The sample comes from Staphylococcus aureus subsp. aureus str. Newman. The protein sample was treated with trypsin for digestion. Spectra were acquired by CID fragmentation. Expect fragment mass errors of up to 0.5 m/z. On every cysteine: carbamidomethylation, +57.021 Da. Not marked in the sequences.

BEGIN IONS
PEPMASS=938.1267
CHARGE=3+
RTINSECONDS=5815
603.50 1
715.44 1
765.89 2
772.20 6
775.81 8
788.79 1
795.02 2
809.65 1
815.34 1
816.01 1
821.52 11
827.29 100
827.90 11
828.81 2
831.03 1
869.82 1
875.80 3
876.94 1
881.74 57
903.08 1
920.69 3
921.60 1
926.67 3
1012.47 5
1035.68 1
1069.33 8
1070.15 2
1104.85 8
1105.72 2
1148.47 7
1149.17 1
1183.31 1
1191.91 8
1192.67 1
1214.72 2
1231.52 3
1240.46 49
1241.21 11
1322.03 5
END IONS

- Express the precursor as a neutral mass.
  The value is 2811.358 Da, the product of (m/z − 1.00728) and 3.

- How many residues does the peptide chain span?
  The peptide is 25 residues long.

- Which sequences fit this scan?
  GIYPSSANYTTDLHSLGQYVQEGRR 99%

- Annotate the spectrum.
  827.29 → y22^3
881.74 → y23^3
1240.46 → y22^2
1241.21 → b23^2
1104.85 → y19^2
1191.91 → y21^2
1069.33 → y18^2
1012.47 → y17^2
1322.03 → y23^2
795.02 → y21^3

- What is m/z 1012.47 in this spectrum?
  Peak at m/z 1012.47, assigned y17^2: the last 17 residues (YTTDLHSLGQYVQEGRR), charge 2+.

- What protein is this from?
  Glucose-6-phosphate isomerase (pgi, A6QFH3), residues 293 to 317.

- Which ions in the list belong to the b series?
  b23.

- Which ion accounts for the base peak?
  The annotation at m/z 827.29 is y22^3, which stands for the last 22 residues (PSSANYTTDLHSLGQYVQEGRR), charge 3+.